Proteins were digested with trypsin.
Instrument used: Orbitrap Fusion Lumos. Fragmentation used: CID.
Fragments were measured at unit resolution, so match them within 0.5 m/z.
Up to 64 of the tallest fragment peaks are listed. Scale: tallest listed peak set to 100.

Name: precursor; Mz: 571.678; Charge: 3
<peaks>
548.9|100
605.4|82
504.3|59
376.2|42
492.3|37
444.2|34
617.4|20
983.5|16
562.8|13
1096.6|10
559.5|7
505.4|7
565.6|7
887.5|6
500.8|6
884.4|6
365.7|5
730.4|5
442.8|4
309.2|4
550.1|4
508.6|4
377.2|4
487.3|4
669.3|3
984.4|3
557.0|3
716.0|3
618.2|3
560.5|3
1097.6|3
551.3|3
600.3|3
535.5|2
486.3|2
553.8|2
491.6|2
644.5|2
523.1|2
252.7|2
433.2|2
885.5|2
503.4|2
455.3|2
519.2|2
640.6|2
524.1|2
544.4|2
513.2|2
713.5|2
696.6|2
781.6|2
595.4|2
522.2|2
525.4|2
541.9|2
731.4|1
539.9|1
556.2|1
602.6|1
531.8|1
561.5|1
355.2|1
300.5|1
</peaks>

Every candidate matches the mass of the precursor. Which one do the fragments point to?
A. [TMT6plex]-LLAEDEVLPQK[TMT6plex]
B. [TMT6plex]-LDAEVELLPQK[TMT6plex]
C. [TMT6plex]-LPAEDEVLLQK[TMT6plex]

C; [TMT6plex]-LPAEDEVLLQK[TMT6plex]. Matched b and y ion counts: 3 for A, 3 for B and 11 for C.

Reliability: 99%
Annotated peaks:
* 252.7 = y2++
* 309.2 = y3++
* 365.7 = y4++
* 376.2 = y1
* 377.2 = y1 M+1
* 442.8 = b6++
* 486.3 = y2-H2O
* 487.3 = y2-NH3
* 492.3 = b7++
* 504.3 = y2
* 505.4 = y2 M+1
* 548.9 = b8++
* 600.3 = y3-NH3
* 605.4 = b9++
* 617.4 = y3
* 669.3 = b10++
* 730.4 = y4
* 731.4 = y4 M+1
* 884.4 = b6
* 885.5 = b6 M+1
* 983.5 = b7
* 984.4 = b7 M+1
* 1096.6 = b8
* 1097.6 = b8 M+1